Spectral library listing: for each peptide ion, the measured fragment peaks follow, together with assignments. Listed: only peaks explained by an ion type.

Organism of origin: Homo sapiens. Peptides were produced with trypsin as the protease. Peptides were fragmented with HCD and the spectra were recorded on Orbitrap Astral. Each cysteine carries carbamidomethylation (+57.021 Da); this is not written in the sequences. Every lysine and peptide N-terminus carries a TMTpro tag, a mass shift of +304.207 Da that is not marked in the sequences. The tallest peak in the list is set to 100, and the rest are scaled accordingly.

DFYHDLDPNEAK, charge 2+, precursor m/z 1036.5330
peak(110.07, 5) [imm(H)]
peak(136.07, 6) [imm(Y)]
peak(253.09, 5) [internal-HD]
peak(305.22, 12) [whole tag]
peak(341.14, 5) [internal-PNE]
peak(366.18, 9) [internal-HDL]
peak(416.15, 7) [internal-YHD]
peak(420.24, 14) [b1]
peak(451.32, 36) [y1]
peak(481.20, 6) [internal-HDLD]
peak(522.36, 25) [y2]
peak(539.32, 6) [a2]
peak(633.39, 10) [y3-H2O]
peak(702.37, 6) [a3]
peak(730.37, 13) [b3]
peak(748.42, 5) [y4-NH3]
peak(765.44, 6) [y4]
peak(862.50, 100) [y5]
peak(867.44, 28) [b4]
peak(982.46, 38) [b5]
peak(1090.60, 15) [y7]
peak(1095.54, 16) [b6]
peak(1210.57, 44) [b7]
peak(1342.68, 7) [y9]
ID confidence: 0.99

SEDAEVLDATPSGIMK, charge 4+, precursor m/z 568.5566
peak(224.10, 16) [internal-PSG-H2O]
peak(242.11, 21) [internal-PSG]
peak(291.69, 16) [y2++]
peak(300.15, 16) [internal-AEV]
peak(451.32, 95) [y1]
peak(459.77, 16) [y6-H2O++]
peak(468.78, 38) [y6++]
peak(521.29, 15) [b2]
peak(582.36, 100) [y2]
peak(636.32, 52) [b3]
peak(707.35, 64) [b4]
peak(836.39, 86) [b5]
peak(839.49, 22) [y5]
ID confidence: 0.99